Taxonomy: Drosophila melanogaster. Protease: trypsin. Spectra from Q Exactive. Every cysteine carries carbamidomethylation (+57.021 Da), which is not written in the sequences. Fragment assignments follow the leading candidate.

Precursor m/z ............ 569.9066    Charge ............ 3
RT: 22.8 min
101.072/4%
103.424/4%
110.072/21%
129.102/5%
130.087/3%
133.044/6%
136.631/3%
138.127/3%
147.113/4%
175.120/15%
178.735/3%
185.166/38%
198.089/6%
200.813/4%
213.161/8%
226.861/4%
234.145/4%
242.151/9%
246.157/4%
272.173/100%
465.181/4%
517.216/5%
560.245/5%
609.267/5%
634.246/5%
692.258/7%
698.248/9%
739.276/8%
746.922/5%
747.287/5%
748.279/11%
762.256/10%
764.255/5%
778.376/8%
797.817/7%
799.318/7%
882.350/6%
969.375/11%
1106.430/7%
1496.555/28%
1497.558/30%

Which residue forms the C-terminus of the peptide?
K, lysine.

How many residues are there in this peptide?
Peptide length = 15 residues.

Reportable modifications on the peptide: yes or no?
Nope.

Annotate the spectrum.
y1: 147.113
y2: 234.145
y5: 609.267
y13^2: 748.279
y14^2: 797.817
b2: 213.161
y1-H2O: 129.102
y1-NH3: 130.087
y13-H2O^2: 739.276
a2: 185.166
Q immonium: 101.072
H immonium: 110.072
C(cam) immonium: 133.044

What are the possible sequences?
IVNDCHSASDSCQSK, 99%

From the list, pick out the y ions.
y1, y2, y5, y13 and y14.